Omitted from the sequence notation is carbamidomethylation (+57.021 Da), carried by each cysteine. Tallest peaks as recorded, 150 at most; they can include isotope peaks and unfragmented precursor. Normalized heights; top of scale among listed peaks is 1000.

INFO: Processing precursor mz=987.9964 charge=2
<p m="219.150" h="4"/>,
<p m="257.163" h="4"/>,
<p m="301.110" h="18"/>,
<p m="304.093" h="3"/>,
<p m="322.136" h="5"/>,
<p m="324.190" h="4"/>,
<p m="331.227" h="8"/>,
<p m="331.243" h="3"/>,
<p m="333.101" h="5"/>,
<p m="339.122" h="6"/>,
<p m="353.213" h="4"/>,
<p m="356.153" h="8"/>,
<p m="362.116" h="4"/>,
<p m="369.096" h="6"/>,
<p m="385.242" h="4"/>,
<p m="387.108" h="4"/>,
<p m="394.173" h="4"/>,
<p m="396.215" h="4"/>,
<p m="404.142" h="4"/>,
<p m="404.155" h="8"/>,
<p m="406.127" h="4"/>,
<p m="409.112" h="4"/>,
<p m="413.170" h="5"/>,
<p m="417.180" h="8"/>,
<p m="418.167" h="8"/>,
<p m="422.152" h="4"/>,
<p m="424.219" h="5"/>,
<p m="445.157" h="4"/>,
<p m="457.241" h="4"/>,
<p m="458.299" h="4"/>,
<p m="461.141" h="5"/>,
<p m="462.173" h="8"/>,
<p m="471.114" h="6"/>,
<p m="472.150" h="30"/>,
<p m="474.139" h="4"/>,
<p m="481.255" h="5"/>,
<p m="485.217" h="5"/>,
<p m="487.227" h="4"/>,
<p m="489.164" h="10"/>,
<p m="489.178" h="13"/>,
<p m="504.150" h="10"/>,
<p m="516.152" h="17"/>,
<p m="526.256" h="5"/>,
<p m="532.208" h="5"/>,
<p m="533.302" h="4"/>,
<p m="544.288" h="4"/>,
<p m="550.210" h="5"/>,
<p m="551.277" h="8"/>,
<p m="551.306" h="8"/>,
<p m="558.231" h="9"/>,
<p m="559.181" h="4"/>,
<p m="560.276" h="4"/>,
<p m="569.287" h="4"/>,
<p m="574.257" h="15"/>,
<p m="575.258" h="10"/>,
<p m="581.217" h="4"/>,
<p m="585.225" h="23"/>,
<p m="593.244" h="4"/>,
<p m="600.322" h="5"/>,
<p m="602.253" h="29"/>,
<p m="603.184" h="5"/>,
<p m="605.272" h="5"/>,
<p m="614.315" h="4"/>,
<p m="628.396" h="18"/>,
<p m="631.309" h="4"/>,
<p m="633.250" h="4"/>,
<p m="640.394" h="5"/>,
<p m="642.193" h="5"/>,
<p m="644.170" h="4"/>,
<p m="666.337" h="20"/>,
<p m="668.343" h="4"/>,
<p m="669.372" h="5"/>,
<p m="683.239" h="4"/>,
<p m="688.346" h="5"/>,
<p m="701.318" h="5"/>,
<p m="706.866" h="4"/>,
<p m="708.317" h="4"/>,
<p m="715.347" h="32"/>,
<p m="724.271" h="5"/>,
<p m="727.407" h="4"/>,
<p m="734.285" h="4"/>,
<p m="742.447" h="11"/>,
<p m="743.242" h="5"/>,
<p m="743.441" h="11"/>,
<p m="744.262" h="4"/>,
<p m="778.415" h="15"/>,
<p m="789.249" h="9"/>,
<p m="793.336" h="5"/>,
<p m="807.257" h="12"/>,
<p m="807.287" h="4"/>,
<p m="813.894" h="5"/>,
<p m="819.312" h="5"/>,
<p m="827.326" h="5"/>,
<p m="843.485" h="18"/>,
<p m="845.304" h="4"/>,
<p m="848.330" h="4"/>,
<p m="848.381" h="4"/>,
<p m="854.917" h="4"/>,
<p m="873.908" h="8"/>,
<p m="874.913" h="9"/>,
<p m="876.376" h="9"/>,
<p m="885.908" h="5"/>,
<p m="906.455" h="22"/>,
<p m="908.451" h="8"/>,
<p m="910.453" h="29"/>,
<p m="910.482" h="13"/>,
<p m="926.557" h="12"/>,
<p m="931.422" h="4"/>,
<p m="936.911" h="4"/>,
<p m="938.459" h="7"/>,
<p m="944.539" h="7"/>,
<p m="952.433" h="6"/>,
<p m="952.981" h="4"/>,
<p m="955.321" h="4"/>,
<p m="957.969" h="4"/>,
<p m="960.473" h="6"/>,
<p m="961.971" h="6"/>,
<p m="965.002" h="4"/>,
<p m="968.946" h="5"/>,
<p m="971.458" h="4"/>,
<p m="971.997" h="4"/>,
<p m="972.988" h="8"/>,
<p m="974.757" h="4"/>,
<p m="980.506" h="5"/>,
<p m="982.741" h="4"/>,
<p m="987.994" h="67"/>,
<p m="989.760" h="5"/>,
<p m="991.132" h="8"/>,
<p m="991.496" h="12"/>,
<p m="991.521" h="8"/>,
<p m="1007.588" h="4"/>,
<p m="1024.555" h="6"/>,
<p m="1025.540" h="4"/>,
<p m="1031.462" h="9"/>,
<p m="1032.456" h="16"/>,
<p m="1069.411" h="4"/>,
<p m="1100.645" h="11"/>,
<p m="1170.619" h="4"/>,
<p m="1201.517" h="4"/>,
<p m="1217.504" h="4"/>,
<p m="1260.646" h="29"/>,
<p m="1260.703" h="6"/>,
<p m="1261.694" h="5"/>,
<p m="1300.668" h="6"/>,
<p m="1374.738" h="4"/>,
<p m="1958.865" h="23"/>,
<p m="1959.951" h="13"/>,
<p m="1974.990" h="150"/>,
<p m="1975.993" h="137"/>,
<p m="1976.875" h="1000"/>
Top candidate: ANDMGIICGVTTNPSLIAK
Posterior probability: 0.90
Alternative assignments: none
Mods: only the fixed ones
Formula: C83H143N23O28S2
Calculated monoisotopic mass: 1973.9914 Da
Mass error: -6.7 ppm
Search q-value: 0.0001
Stretches of unproven order: A1-D3, M4-G5, G9-V10, P14-L16, I17-K19
Assignments: b3 301.110, y3 331.227, b5-NH3 472.150, b5 489.178, a6 574.257, a6 13C 575.258, b6-NH3 585.225, b6 602.253, y6 628.396, b7 715.347, y7 742.447, y8 843.485, y9 944.539, parent^2 987.994, b10 1031.462, y11 1100.645, y12 1260.646, parent 1974.990, parent 13C 1975.993

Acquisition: Digestion of the proteins employed trypsin.